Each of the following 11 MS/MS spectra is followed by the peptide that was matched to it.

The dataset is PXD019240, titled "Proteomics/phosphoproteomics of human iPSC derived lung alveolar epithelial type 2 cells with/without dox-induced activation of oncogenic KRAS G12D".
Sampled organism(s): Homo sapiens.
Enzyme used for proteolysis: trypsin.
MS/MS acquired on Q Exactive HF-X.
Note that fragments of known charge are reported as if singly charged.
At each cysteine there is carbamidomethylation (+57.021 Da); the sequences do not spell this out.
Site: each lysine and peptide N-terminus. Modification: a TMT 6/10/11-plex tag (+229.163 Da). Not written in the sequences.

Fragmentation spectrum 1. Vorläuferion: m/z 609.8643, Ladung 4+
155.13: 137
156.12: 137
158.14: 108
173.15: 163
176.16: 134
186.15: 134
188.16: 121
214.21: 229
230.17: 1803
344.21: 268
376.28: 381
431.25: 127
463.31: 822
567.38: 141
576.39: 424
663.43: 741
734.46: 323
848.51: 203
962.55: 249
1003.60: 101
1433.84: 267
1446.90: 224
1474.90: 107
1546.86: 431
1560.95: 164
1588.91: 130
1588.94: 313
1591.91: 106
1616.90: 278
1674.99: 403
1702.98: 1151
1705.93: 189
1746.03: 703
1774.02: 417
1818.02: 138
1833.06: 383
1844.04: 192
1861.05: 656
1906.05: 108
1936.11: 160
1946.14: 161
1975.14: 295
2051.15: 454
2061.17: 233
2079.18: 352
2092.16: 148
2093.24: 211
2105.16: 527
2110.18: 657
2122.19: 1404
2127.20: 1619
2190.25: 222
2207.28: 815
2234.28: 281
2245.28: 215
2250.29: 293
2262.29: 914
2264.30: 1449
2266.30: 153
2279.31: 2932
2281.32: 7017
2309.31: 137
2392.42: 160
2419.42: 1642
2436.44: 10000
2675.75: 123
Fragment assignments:
2436.44 → parent
230.17 → tag ion
1702.98 → b9
463.31 → y2
663.43 → y4
1746.03 → a10
1861.05 → b11
576.39 → y3
1774.02 → b10
1674.99 → a9
1833.06 → a11
376.28 → y1
734.46 → y5
1588.94 → b8
344.21 → b1
962.55 → y7
2061.17 → b13
1446.90 → a7
2093.24 → y13
848.51 → y6
1844.04 → b11-17
1560.95 → a8
431.25 → b2
1474.90 → b7
1003.60 → b5
Sequence: NSTNKNKNNASLSK (confident)
Monoisotopic mass: 2435.4268 Da | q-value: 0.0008

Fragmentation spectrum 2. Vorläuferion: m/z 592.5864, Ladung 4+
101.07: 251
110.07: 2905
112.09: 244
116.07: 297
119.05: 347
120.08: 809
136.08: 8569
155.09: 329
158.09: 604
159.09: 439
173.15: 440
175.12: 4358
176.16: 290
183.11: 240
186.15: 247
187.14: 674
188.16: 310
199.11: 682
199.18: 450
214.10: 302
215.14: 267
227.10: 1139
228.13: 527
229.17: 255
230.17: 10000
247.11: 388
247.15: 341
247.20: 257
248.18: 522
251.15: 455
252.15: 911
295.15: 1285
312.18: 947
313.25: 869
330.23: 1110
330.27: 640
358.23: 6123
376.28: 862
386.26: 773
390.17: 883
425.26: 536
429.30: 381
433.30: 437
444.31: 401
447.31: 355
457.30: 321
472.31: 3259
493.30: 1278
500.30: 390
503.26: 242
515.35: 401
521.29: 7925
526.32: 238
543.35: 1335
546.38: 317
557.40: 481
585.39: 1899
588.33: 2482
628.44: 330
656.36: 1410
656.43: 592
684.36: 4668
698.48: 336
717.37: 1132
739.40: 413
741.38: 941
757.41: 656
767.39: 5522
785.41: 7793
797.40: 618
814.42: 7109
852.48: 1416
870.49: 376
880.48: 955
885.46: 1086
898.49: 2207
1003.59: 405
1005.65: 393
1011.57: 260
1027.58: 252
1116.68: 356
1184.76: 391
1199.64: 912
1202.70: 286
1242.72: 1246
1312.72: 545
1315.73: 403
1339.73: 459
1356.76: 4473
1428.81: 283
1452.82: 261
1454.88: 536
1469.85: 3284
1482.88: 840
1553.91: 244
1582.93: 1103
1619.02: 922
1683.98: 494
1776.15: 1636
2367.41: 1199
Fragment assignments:
230.17 → tag ion
136.08 → Imm-Y
521.29 → b2
785.41 → b4
814.42 → y6
358.23 → b1
767.39 → b4-18
684.36 → b3
1356.76 → y9
175.12 → y1
1469.85 → y10
472.31 → internal NK
110.07 → Imm-H
588.33 → y4
898.49 → b5
585.39 → internal LNK
656.36 → a3
543.35 → internal NKA
295.15 → y2-17
493.30 → a2
1242.72 → y8
227.10 → internal PE
717.37 → y5
330.23 → a1
1582.93 → y11
885.46 → y7
880.48 → b5-18
312.18 → y2
390.17 → internal PEY
1482.88 → b8
199.11 → internal PE-28
187.14 → internal TL-28
757.41 → a4
797.40 → y6-17
158.09 → y1-17
656.43 → internal LNKA
425.26 → y3
1454.88 → a8
228.13 → internal LN
1683.98 → y12
1339.73 → y9-17
251.15 → internal LH
444.31 → internal NK-28
429.30 → internal KA
870.49 → a5
698.48 → internal LLNK
215.14 → internal TL
1452.82 → y10-17
1011.57 → b6
101.07 → Imm-Q
112.09 → Imm-R-17
1553.91 → b9
Sequence: QYYTLLNKAPEYLHR (confident)
Monoisotopic mass: 2366.3152 Da | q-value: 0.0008

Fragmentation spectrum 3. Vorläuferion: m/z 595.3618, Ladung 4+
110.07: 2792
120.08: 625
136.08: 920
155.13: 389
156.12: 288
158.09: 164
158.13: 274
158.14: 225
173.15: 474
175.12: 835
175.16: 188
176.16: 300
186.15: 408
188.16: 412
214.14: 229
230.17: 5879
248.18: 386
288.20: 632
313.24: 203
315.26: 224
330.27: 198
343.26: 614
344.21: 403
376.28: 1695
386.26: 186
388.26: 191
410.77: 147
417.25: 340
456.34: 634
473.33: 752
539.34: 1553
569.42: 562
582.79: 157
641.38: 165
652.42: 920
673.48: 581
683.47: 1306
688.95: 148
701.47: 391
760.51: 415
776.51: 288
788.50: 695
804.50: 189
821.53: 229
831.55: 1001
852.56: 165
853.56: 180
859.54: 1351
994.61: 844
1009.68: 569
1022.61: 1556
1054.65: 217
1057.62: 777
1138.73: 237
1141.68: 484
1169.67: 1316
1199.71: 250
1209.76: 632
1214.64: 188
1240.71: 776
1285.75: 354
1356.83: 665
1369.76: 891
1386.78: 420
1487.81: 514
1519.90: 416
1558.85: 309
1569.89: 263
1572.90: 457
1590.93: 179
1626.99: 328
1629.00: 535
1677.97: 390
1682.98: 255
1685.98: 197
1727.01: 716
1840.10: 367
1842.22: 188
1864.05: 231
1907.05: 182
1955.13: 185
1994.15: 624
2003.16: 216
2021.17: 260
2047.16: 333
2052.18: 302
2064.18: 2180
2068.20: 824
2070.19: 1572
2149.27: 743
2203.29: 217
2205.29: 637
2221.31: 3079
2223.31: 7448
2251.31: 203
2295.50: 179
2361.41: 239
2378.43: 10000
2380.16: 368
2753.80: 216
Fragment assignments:
2378.43 → parent
230.17 → tag ion
376.28 → y1
1022.61 → b5
539.34 → y2
859.54 → b4
1169.67 → b6
683.47 → b2-18
831.55 → a4
136.08 → Imm-Y
652.42 → y3
1369.76 → b8
994.61 → a5
1240.71 → b7
1727.01 → b9
788.50 → b3
1356.83 → y7
1209.76 → y6
120.08 → Imm-F
673.48 → a2
1009.68 → y4
1141.68 → a6
1519.90 → y8
760.51 → a3
344.21 → b1
701.47 → b2
1677.97 → y10
1840.10 → b10
1138.73 → y5
2003.16 → b11
1590.93 → y9
Sequence: NKSAYFAEKLYK (confident)
Monoisotopic mass: 2377.4181 Da | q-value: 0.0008

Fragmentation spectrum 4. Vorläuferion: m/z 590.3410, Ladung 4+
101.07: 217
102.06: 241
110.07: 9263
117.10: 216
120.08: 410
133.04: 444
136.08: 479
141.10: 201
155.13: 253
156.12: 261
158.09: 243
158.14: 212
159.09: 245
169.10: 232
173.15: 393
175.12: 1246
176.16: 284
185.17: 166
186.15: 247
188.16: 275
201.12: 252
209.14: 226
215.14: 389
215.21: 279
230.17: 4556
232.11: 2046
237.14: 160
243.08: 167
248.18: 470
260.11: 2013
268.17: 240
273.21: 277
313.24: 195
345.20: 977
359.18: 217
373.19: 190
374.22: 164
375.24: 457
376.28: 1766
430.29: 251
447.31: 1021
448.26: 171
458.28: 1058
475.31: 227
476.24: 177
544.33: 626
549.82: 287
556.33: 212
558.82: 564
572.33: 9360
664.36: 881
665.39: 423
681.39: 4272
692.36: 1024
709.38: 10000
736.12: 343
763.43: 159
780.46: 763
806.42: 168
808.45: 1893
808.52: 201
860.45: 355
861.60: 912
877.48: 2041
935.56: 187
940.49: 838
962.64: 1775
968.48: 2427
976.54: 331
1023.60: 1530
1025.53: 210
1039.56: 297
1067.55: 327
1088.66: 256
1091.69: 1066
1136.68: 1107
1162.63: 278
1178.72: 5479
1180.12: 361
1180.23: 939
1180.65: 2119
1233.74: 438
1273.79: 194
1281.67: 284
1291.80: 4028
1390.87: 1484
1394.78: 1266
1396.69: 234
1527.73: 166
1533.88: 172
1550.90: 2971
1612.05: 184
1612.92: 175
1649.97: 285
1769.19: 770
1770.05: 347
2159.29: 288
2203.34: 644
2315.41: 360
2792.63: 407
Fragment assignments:
709.38 → b4
572.33 → b3
110.07 → Imm-H
1178.72 → y7
230.17 → tag ion
681.39 → a4
1291.80 → y8
1550.90 → y10
968.48 → b6
1180.65 → b8
232.11 → internal VC-28
260.11 → internal VC
808.45 → b5
962.64 → y5
376.28 → y1
1390.87 → y9
1091.69 → y6
458.28 → b2
692.36 → b4-17
447.31 → y2
345.20 → b1
861.60 → y4
940.49 → a6
780.46 → a5
544.33 → a3
133.04 → Imm-C(cam)
1067.55 → b7
1039.56 → a7
1649.97 → y11
1162.63 → b8-18
201.12 → internal IS
430.29 → a2
102.06 → Imm-E
209.14 → internal HV-28
359.18 → internal VCV
1273.79 → y8-18
373.19 → internal CVI
476.24 → b6-17^2
1533.88 → y10-17
237.14 → internal HV
Sequence: DLNHVCVISETGKAK (confident)
Monoisotopic mass: 2357.3346 Da | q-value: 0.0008

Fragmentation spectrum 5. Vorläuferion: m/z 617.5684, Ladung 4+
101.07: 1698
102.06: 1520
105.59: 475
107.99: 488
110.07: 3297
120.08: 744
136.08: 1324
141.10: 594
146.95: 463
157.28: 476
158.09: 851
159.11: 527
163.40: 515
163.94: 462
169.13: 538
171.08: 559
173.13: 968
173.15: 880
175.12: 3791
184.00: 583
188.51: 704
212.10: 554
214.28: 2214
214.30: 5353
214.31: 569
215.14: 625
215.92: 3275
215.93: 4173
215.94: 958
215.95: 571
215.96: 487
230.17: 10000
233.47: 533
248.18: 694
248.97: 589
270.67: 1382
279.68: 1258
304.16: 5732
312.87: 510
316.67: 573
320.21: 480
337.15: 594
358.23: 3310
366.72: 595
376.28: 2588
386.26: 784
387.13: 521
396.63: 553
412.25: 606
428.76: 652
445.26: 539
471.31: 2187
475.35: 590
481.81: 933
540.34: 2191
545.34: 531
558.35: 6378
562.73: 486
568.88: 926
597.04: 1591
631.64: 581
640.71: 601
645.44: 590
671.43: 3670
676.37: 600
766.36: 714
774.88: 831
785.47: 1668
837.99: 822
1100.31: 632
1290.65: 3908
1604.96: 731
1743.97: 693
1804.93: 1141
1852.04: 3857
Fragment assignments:
230.17 → tag ion
558.35 → b3
304.16 → y2
1290.65 → y9-64
175.12 → y1
671.43 → b4
358.23 → b1
540.34 → b3-18
471.31 → b2
101.07 → Imm-Q
785.47 → b5
102.06 → Imm-E
158.09 → y1-17
Sequence: QLSLNAQESM[Oxidation]KNTEDER (probable)
Monoisotopic mass: 2466.2426 Da | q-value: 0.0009

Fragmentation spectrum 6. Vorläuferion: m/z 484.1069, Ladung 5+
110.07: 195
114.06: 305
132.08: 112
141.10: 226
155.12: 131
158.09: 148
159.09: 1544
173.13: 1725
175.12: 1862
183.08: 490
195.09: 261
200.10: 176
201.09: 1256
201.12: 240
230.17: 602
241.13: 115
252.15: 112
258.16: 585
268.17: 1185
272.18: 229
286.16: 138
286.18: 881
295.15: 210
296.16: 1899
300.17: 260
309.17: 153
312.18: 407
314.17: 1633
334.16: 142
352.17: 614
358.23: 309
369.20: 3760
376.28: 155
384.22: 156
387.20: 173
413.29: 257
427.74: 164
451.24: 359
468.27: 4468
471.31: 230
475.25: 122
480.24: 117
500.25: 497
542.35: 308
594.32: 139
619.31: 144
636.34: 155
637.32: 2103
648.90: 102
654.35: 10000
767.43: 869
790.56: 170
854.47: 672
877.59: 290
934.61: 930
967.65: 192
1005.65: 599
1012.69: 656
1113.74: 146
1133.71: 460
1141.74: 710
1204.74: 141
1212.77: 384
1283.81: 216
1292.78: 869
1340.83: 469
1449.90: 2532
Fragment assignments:
934.61 → y5
1141.74 → b6
1012.69 → b5
230.17 → tag ion
1005.65 → y6
1340.83 → b9
1133.71 → y8
1212.77 → b7
358.23 → b1
542.35 → b3
877.59 → y4
471.31 → b2
1283.81 → b8
790.56 → y3
376.28 → y1
1113.74 → a6
1204.74 → y9
Sequence: QLALKEAAGAAGSGKK (probable)
Monoisotopic mass: 2415.4985 Da | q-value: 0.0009

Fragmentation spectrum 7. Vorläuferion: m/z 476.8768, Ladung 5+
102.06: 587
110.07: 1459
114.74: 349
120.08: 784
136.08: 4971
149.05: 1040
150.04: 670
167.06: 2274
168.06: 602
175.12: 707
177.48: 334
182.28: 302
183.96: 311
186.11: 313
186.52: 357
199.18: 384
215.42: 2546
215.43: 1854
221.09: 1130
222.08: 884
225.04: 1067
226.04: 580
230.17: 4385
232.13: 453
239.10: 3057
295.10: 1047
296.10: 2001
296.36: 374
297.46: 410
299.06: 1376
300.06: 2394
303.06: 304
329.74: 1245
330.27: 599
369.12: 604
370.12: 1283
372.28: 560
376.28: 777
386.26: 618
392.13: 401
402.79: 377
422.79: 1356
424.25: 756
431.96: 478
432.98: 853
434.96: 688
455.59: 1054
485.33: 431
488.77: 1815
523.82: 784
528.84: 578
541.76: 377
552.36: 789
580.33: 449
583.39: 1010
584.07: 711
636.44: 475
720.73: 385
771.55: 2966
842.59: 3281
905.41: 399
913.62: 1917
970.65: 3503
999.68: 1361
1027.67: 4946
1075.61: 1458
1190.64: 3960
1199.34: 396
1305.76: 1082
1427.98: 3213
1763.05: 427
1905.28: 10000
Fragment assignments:
136.08 → Imm-Y
1027.67 → b7
230.17 → tag ion
1190.64 → y8
970.65 → b6
842.59 → b4
771.55 → b3
913.62 → b5
488.77 → y6^2
1075.61 → y7
999.68 → a7
329.74 → b2^2
1305.76 → b9
424.25 → y5^2
175.12 → y1
102.06 → Imm-E
Sequence: KALAAGGYDVEKNNSR (confident)
Monoisotopic mass: 2379.3479 Da | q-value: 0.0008

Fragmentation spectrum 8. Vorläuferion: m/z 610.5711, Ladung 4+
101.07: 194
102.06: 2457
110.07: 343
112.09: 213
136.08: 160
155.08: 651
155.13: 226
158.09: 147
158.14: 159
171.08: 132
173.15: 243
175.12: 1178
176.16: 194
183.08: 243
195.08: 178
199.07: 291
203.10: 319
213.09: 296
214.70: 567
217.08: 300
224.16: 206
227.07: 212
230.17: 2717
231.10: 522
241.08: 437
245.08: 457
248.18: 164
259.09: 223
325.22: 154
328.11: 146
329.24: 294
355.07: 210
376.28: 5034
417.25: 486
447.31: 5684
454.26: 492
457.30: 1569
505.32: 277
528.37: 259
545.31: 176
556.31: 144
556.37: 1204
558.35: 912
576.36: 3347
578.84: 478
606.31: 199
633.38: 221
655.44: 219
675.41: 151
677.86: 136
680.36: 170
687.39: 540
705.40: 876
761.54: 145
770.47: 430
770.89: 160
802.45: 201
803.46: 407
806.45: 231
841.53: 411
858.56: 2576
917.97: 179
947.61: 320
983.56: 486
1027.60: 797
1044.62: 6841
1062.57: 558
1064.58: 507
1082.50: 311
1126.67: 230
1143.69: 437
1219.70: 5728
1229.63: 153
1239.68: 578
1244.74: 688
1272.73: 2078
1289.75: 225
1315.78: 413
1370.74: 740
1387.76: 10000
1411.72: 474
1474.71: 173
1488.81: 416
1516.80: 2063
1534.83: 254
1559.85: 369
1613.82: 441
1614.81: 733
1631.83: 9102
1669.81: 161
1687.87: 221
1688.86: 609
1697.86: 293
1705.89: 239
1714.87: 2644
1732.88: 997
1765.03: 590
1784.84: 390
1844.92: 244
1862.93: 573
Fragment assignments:
230.17 → tag ion
102.06 → Imm-E
457.30 → b2
556.37 → b3
175.12 → y1
1239.68 → y8
983.56 → y6
1411.72 → y10
770.47 → b5
1784.84 → y13
110.07 → Imm-H
329.24 → b1
528.37 → a3
655.44 → b4
112.09 → Imm-R-17
606.31 → parent-17^4
101.07 → Imm-Q
1669.81 → y12
770.89 → y11^2
158.09 → y1-17
556.31 → y7^2
677.86 → y9^2
Sequence: VQVVDEEGDQQHQEGKR (probable)
Monoisotopic mass: 2438.2556 Da | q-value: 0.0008

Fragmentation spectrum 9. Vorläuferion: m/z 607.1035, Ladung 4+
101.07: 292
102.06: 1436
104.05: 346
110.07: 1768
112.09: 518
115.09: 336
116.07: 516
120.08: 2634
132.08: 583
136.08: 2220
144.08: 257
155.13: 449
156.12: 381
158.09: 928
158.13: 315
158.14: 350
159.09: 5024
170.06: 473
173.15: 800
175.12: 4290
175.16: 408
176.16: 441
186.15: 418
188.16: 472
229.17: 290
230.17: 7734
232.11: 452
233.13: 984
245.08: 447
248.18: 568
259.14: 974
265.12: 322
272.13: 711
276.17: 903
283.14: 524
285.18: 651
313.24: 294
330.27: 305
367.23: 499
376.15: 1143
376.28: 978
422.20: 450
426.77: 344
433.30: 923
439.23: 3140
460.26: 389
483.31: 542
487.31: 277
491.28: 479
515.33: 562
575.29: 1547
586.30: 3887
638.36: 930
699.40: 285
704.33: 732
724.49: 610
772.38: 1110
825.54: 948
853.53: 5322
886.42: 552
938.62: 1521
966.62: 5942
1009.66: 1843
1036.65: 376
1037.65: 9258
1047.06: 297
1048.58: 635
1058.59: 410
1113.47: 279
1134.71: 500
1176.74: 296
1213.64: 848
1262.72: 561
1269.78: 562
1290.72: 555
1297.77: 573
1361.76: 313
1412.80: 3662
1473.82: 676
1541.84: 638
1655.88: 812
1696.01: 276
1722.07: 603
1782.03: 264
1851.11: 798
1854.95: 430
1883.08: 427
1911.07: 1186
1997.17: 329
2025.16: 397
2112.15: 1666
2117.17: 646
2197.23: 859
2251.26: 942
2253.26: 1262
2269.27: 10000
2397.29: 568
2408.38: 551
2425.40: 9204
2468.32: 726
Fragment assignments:
2425.40 → parent
230.17 → tag ion
175.12 → y1
136.08 → Imm-Y
575.29 → b3
102.06 → Imm-E
1911.07 → b10
158.09 → y1-17
1851.11 → y11
704.33 → b4
272.13 → y2-17
1722.07 → y10
515.33 → y4
112.09 → Imm-R-17
1883.08 → a10
460.26 → b2
1782.03 → b9
Sequence: TEDELSKYKEIINR (probable)
Monoisotopic mass: 2424.3833 Da | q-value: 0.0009

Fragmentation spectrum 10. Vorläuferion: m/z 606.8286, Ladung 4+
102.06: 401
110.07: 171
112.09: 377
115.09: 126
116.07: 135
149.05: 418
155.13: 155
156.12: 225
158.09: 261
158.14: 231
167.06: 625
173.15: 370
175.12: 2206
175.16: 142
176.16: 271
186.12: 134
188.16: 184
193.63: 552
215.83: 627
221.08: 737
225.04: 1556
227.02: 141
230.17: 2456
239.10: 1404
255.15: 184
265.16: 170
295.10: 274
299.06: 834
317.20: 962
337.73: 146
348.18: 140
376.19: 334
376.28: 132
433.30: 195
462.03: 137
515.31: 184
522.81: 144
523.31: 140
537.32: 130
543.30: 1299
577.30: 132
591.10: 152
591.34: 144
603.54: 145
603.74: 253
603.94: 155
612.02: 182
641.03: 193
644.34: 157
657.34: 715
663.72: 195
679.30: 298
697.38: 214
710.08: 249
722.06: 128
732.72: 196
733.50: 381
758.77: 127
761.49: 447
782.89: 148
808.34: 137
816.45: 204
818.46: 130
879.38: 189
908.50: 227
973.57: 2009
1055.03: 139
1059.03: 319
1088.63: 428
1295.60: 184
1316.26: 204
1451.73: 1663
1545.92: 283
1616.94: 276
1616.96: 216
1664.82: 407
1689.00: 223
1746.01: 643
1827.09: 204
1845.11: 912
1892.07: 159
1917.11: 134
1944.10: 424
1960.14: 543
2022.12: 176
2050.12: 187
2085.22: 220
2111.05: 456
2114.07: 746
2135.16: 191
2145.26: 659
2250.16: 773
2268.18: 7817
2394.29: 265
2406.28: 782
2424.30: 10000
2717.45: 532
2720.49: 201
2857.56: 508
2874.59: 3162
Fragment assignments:
2424.30 → parent
230.17 → tag ion
175.12 → y1
973.57 → b5
1451.73 → y12
317.20 → b1
1746.01 → b11
761.49 → b3
102.06 → Imm-E
733.50 → a3
112.09 → Imm-R-17
376.19 → y3
679.30 → y6
1545.92 → b9
158.09 → y1-17
908.50 → b12-17^2
1616.96 → b10
879.38 → y8
337.73 → b2^2
522.81 → b6^2
808.34 → y7
Sequence: SKSPDAGSKAESSENSR (confident)
Monoisotopic mass: 2423.2861 Da | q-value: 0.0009

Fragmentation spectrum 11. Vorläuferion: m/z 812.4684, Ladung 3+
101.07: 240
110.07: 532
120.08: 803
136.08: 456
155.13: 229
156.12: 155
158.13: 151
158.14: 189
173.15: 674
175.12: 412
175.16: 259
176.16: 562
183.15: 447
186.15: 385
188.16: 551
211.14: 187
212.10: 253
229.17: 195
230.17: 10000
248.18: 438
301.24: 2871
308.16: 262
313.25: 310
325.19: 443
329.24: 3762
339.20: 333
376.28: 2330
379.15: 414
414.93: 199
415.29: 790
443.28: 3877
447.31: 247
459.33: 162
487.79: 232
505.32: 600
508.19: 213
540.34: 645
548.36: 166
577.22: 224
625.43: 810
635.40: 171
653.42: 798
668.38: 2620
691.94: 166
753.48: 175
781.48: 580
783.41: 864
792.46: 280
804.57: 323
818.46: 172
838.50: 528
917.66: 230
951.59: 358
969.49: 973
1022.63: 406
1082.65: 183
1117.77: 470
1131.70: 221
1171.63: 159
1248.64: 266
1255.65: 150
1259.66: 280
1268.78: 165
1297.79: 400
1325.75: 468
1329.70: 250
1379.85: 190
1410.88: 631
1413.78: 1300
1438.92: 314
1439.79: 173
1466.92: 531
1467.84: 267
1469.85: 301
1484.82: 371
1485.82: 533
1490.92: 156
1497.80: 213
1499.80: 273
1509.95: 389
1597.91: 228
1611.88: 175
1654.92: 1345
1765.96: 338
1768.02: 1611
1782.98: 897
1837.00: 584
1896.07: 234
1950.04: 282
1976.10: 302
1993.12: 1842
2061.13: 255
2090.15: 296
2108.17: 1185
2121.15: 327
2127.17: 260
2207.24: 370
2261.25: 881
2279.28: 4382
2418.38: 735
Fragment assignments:
230.17 → tag ion
443.28 → b2
329.24 → b1
301.24 → a1
668.38 → y3
376.28 → y1
1993.12 → y13
1768.02 → b12
1654.92 → y10
1413.78 → y7
969.49 → y5
1782.98 → y11
783.41 → y4
625.43 → a4
653.42 → b4
415.29 → a2
540.34 → b3
505.32 → y2
781.48 → b5
1485.82 → y8+i
1466.92 → b10
838.50 → b6
136.08 → Imm-Y
183.15 → internal PI-28
325.19 → internal NPI
1022.63 → b8
1484.82 → y8
951.59 → b7
1765.96 → y11-17
339.20 → internal PIQ
1438.92 → a10
1976.10 → y13-17
2090.15 → y14-17
212.10 → internal NP
101.07 → Imm-Q
1896.07 → y12
1597.91 → y9
211.14 → internal PI
753.48 → a5
Sequence: VNPIQGLASKWDYEK (confident)
Monoisotopic mass: 2434.3829 Da | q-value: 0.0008